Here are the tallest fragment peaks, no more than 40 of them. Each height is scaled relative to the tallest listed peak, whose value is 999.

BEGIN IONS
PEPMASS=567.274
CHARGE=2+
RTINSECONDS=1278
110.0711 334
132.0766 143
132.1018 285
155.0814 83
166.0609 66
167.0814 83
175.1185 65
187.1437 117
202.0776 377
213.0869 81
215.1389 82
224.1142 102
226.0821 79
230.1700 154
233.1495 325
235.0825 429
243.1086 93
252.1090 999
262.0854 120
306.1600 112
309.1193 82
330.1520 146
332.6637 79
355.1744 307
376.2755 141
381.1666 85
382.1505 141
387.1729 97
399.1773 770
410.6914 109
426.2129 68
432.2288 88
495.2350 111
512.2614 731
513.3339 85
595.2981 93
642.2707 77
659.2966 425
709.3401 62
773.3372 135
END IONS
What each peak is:
110.0711 H immonium
132.1018 y1
215.1389 y2-H2O
224.1142 a2
233.1495 y2
235.0825 b2-NH3
243.1086 internal NQ
252.1090 b2
262.0854 internal M(ox)N
330.1520 b5^2
381.1666 b3-H2O
382.1505 b3-NH3
387.1729 b6^2
399.1773 b3
495.2350 b4-NH3
512.2614 b4
595.2981 b5-CH4SO
642.2707 b5-NH3
659.2966 b5
709.3401 b6-CH4SO
773.3372 b6
Top candidate: NHFLM(ox)NQTL 0.99
Modifications: oxidation on M5; Formula: C49H76N14O15S; Source protein: Outer membrane protein assembly factor BamA (bamA, A0A411DNP8); Residues: 836-844; Neutral mass: 1132.533 Da

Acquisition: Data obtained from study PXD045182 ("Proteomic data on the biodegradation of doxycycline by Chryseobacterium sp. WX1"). The analysed material came from Chryseobacterium sp. P567. Sample details: strain: WX1; material: cells; time: 24 h; medium: doxycycline degradation medium. Digestion protease: trypsin. Instrument: Orbitrap Exploris 480, HCD.